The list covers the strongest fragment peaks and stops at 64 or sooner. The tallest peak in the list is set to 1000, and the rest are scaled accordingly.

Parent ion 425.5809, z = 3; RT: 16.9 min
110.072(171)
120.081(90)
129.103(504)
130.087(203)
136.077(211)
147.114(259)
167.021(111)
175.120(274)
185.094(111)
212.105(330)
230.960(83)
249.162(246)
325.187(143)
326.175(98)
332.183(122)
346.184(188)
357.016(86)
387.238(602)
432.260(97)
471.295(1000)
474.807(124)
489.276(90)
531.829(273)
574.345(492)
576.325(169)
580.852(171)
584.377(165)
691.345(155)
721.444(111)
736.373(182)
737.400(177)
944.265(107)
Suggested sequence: DPNKVHIPNIK
Conf.: 99%
Other contenders: -
Mods: none
Formula: C57H95N17O16
Calculated mass: 1273.7143 Da
Precursor mass error: +5.2 ppm
Intensity explained: 56%
Bonds covered: 7 of 10
Protein: Carbon monoxide dehydrogenase (SAMN02745219_00985, A0A1M6DNM0)
Protein positions: 412-422
Observed mass: 1273.721 Da
Fragment assignments: imm H at 110.072, y1-H2O at 129.103, y1-NH3 at 130.087, y1 at 147.114, a2 at 185.094, int(IPN) at 325.187, b6++ at 346.184, y10+++ at 387.238, y4 at 471.295, y8++ at 474.807, y9++ at 531.829, y5 at 584.377, b6 at 691.345, y6 at 721.444

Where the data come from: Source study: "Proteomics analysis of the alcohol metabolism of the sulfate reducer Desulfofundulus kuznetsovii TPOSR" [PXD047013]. The specimen is from Desulfofundulus sp. TPOSR. Recorded for this sample: strain: TPOSR (DSM 110707); genome: GCF_011393055.1; material: cells; treatment: lactate (20 mM) as electron donor; time: mid-exponential phase. Proteolytic enzyme: trypsin. The peptide ions were fragmented by HCD; the mass spectrometer was Orbitrap Exploris 480.